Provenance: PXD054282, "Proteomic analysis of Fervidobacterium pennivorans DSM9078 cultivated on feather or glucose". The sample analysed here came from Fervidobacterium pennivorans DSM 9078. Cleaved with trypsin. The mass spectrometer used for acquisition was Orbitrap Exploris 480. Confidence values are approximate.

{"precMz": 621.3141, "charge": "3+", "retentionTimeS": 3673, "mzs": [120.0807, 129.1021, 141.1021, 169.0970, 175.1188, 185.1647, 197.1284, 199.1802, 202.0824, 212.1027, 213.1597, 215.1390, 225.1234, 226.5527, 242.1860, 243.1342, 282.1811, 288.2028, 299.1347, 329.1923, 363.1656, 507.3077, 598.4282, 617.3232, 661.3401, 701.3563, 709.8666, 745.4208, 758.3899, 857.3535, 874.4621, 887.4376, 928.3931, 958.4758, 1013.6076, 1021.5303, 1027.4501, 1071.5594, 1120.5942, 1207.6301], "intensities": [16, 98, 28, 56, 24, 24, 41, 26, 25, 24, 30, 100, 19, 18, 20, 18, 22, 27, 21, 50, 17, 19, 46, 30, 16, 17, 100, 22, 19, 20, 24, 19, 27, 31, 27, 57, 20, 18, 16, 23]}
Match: ELSNPNSVFEKAEEIR
Assignment confidence: 99%
Modified residues: none; Bonds covered: 11 of 15; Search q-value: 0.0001; Species: Fervidobacterium pennivorans; Measured neutral mass: 1860.920 Da; Stretches of unproven order: E1-L2, S3-N4, A12-E14
Annotated peaks:
- imm(F), 120.0807
- y1, 175.1188
- int(SN), 202.0824
- int(NP), 212.1027
- a2, 215.1390
- b2-H2O, 225.1234
- b2, 243.1342
- y2, 288.2028
- int(SNP), 299.1347
- y5, 617.3232
- y11^2, 661.3401
- y12-NH3^2, 701.3563
- y12^2, 709.8666
- y6, 745.4208
- y7, 874.4621
- y8, 1021.5303
- y9, 1120.5942
- y10, 1207.6301